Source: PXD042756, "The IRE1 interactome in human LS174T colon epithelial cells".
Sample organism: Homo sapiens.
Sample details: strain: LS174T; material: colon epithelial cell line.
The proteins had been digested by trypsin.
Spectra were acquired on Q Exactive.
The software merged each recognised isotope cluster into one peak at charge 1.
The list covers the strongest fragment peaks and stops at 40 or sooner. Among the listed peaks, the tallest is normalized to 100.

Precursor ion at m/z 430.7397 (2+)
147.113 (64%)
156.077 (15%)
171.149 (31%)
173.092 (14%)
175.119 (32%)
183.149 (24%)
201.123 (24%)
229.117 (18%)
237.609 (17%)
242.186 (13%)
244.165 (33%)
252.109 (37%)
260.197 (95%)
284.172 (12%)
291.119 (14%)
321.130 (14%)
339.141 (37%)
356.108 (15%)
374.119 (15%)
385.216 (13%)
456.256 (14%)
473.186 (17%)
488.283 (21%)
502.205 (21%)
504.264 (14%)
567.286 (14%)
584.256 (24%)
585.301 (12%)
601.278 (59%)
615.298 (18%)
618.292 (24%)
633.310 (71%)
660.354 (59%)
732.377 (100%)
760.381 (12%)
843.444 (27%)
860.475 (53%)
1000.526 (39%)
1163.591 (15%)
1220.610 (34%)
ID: KVEEDLK (confidence 0.99)
Modifications: none
Mass error: -0.3 ppm
Share of listed intensity explained: 47%
Bond coverage: 5 of 6
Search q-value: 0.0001
Peptide ends: one end was not made by the enzyme
Residues the ladder does not order: E4-D5
Peaks accounted for:
732.377	y6
260.197	y2
633.310	y5
147.113	y1
601.278	b5
860.475	p
584.256	b5-17
615.298	y5-18
473.186	int(VEED)
374.119	int(EED)
356.108	int(EED-18)
504.264	y4
242.186	y2-18